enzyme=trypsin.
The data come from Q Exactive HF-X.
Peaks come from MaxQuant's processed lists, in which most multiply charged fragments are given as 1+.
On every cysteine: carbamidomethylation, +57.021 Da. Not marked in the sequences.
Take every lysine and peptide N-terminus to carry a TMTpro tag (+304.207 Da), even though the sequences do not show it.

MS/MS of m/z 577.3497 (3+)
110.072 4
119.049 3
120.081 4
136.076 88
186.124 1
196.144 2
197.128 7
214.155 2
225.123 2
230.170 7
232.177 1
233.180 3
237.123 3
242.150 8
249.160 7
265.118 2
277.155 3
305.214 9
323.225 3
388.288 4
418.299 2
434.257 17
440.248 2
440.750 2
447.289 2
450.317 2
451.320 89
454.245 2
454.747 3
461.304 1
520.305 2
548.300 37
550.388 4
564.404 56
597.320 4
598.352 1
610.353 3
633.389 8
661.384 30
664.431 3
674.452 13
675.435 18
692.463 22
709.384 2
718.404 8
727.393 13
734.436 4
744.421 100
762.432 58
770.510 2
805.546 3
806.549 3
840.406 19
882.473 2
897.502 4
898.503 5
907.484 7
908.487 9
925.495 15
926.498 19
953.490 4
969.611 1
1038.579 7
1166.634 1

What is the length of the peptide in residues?
The peptide is 9 residues long.

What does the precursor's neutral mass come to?
In daltons, 1729.027, from (m/z − 1.00728) × 3.

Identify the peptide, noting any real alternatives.
  ENLTYLQLK (prob. 99%)

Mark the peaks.
imm Y at 136.076, LQ-CO internal at 214.155, TY-CO internal at 237.123, LQ internal at 242.150, YL-CO internal at 249.160, TY internal at 265.118, YL internal at 277.155, cleaved tag at 305.214, b1 at 434.257, y1 at 451.320, a2 at 520.305, b2 at 548.300, y2 at 564.404, a3 at 633.389, b3 at 661.384, y3-H2O at 674.452, y3-NH3 at 675.435, y3 at 692.463, a4 at 734.436, b4-H2O at 744.421, b4 at 762.432, y4 at 805.546, a5 at 897.502, b5-H2O at 907.484, b5 at 925.495, b6 at 1038.579, b7 at 1166.634

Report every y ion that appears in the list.
y1, y2, y3 and y4.

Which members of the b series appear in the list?
b1, b2, b3, b4, b5, b6 and b7.

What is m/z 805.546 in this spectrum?
The signal at m/z 805.546 corresponds to y4, namely the last 4 residues (LQLK), charge 1+.